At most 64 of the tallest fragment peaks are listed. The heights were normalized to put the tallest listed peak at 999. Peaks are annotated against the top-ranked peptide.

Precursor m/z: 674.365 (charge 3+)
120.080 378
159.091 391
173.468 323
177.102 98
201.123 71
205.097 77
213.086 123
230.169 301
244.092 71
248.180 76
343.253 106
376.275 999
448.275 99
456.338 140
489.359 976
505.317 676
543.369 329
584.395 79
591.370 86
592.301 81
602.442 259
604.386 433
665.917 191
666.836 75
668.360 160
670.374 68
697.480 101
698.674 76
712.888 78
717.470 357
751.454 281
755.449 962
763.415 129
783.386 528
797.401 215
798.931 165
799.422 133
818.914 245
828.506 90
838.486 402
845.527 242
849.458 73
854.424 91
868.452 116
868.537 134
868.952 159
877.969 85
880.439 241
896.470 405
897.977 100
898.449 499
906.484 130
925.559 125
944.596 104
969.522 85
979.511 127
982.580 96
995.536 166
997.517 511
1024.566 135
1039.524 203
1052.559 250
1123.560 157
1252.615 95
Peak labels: 376.275 y1, 505.317 y2, 604.386 y3, 751.454 y4, 838.486 y5, 1024.566 y6, 448.275 b2, 797.401 b4, 898.449 b5, 997.517 b6, 880.439 b5-H2O, 979.511 b6-H2O, 1252.615 b8-H2O, 969.522 a6, 668.360 precursor-H2O³⁺, 120.080 immonium F, 159.091 immonium W, 230.169 cleaved tag
Matches:
1. [TMT6plex]-AFYE[Carbamidomethyl]TVWSFVEK[TMT6plex] 30%
Neutral mass: 2020.073 Da

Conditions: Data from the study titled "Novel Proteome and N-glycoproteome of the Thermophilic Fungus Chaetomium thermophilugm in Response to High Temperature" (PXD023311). This sample is of Thermochaetoides thermophila origin. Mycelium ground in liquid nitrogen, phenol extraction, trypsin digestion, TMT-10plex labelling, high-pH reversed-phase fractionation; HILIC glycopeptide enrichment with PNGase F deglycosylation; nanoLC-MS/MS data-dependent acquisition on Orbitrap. Recorded for this sample: strain: CGMCC 3.17990; material: mycelium; medium: CCM medium; time: 3 days growth; temperature: 30, 50 and 55 °C mixed in one TMT set; fraction: 16. Protease used: trypsin. The spectra come from Q Exactive Plus, and fragmentation was by HCD.